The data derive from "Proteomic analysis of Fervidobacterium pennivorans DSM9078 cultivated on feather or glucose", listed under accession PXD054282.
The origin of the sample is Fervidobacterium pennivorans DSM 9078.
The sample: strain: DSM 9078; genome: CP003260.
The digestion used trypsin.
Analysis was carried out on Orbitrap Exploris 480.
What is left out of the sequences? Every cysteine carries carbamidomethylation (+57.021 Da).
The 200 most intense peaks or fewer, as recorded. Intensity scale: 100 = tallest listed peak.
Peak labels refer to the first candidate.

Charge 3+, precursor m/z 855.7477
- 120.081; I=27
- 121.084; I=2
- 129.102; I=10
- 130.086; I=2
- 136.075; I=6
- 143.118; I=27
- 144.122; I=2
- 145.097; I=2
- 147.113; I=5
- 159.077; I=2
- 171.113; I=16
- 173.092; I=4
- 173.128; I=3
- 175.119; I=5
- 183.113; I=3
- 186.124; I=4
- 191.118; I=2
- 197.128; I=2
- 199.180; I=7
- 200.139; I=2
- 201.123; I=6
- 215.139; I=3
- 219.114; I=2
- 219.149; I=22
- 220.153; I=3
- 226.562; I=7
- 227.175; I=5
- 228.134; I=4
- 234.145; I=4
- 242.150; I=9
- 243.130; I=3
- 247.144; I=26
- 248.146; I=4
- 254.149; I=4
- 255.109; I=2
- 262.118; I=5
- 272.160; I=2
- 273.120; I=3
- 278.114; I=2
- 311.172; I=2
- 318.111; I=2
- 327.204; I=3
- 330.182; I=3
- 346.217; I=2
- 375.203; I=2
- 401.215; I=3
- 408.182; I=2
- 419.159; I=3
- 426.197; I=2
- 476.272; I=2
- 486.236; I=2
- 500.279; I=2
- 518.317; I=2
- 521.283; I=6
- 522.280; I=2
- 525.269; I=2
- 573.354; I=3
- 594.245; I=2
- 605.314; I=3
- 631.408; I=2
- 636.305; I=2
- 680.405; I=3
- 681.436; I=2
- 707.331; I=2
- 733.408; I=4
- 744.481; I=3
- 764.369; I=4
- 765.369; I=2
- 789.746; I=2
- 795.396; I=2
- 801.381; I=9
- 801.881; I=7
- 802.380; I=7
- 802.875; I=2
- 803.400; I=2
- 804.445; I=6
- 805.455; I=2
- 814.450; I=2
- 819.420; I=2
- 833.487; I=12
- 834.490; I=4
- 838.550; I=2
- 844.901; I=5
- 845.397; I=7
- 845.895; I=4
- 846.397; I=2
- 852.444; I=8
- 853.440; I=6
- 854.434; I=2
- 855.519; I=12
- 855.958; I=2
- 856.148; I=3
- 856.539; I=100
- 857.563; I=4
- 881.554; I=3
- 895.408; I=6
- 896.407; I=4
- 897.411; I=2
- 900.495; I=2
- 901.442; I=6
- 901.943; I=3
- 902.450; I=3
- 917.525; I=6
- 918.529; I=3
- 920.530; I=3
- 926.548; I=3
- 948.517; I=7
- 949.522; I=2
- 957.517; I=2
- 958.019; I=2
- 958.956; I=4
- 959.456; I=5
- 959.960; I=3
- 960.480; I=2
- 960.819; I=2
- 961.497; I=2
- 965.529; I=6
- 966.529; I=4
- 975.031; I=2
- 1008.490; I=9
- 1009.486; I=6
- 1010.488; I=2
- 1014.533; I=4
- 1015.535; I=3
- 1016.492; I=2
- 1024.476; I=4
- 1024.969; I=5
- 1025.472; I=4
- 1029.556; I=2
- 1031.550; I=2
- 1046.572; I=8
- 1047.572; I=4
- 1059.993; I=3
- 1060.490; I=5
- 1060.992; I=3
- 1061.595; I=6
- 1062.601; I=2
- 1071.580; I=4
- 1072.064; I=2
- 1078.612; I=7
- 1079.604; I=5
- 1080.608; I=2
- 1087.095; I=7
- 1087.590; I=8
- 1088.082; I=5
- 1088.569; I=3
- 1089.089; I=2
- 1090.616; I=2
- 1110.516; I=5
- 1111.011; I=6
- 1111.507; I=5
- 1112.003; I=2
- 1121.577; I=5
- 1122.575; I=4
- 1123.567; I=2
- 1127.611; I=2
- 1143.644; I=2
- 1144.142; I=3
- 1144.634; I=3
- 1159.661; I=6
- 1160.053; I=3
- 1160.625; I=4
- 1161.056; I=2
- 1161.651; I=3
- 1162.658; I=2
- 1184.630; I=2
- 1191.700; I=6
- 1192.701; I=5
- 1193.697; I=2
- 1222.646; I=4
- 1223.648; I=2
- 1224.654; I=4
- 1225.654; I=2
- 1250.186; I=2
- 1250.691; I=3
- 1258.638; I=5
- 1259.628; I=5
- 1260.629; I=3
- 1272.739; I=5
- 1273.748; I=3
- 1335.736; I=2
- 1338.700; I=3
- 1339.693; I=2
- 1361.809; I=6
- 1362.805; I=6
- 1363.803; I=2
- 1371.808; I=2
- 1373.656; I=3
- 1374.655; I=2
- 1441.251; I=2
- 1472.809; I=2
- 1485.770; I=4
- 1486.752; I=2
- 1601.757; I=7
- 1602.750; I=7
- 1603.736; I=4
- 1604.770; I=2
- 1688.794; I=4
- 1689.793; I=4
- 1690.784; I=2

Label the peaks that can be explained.
175.119 y1 +R, 521.283 y4 +AFQ, 636.305 y5 +D, 895.408 y7 +MQ, 1008.490 y8 +L, 1121.577 y9 +L, 1258.638 y10 +H, 1373.656 y11 +D, 1601.757 y13 +PM, 801.381 y13^2+, 1688.794 y14 +S, 844.901 y14^2+, 958.956 y16^2+ +DI, 1024.476 y17^2+ +M, 1059.993 y18^2+ +A, 1110.516 y19^2+ +T, 1160.053 y20^2+ +V, 247.144 b2 +VF, 346.217 b3 +V, 764.369 b7, 901.442 b16^2+, 219.149 a2, 254.149 int(VTA-H2O), 272.160 int(VTA), 318.111 int(AMD), 419.159 int(TAMD), 120.081 immonium F, 121.084 immonium F M+1, 220.153 a2 M+1, 248.146 b2 M+1, 765.369 b7 M+1, 801.881 y13^2+ M+1, 802.380 y13^2+ M+2, 802.875 y13^2+ M+3, 845.397 y14^2+ M+1, 845.895 y14^2+ M+2, 846.397 y14^2+ M+3, 896.407 y7 M+1, 897.411 y7 M+2, 901.943 b16^2+ M+1, 902.450 b16^2+ M+2, 959.456 y16^2+ M+1, 959.960 y16^2+ M+2, 1009.486 y8 M+1, 1010.488 y8 M+2, 1024.969 y17^2+ M+1, 1025.472 y17^2+ M+2, 1060.490 y18^2+ M+1, 1060.992 y18^2+ M+2, 1111.011 y19^2+ M+1, 1111.507 y19^2+ M+2, 1112.003 y19^2+ M+3, 1122.575 y9 M+1, 1374.655 y11 M+1, 1602.750 y13 M+1, 1689.793 y14 M+1, 1690.784 y14 M+2

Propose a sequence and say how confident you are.
VFVTAMDISPMDHLLMQDAFQR (prob. 99%)

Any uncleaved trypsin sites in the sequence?
It has none.

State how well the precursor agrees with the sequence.
The error is -0.5 ppm relative to the theoretical m/z of 855.7481.